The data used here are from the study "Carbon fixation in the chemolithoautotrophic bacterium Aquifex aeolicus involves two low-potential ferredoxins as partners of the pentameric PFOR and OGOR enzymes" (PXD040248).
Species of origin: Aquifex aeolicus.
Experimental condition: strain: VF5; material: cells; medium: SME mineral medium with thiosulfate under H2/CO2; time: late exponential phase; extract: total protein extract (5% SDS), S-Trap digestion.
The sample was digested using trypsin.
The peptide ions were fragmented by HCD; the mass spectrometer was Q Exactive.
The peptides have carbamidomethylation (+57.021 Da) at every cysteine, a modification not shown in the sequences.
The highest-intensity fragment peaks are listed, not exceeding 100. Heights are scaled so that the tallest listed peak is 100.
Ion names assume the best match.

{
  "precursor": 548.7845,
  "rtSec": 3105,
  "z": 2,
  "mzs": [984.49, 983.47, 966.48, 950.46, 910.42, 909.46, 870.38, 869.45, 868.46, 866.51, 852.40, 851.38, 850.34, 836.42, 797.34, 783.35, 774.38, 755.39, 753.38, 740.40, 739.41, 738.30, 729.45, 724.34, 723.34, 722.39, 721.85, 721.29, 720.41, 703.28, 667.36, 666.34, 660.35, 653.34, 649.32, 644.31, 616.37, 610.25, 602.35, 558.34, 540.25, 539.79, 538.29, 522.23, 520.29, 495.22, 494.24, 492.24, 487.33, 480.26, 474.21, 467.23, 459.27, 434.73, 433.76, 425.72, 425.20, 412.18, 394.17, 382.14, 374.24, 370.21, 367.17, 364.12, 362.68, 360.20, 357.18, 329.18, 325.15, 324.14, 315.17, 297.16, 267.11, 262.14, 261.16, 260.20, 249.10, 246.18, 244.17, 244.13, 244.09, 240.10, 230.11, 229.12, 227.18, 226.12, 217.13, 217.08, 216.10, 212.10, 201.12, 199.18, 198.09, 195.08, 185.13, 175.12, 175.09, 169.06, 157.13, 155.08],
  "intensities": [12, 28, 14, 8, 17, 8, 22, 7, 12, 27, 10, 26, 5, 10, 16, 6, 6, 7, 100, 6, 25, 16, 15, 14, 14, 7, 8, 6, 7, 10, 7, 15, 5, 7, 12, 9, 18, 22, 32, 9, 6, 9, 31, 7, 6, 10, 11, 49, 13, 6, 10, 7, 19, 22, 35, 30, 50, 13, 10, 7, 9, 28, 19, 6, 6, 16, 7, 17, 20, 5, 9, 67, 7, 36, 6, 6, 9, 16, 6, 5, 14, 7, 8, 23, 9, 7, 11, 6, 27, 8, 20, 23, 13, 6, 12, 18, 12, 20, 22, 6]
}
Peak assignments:
246.18  y2
374.24  y3
487.33  y4
244.17  y4^2+
602.35  y5
739.41  y6
370.21  y6^2+
868.46  y7
434.73  y7^2+
983.47  y8
492.24  y8^2+
229.12  b2
495.22  b4
610.25  b5
723.34  b6
851.38  b7
950.46  b8
722.39  y6-NH3
425.72  y7-H2O^2+
467.23  b8-NH3^2+
201.12  a2
539.79  parent-H2O^2+
357.18  internal-DLQ
364.12  internal-DEH-H2O
382.14  internal-DEH
494.24  internal-HDLQ
Suggested sequence: IDEHDLQVK (prob. 0.99)
PTMs: none
Bond coverage: 8 of 8
From protein: Translation initiation factor IF-3 (infC, O67653)
Protein positions: 98-106
Taxon: Aquifex aeolicus
Order not shown by the fragments: none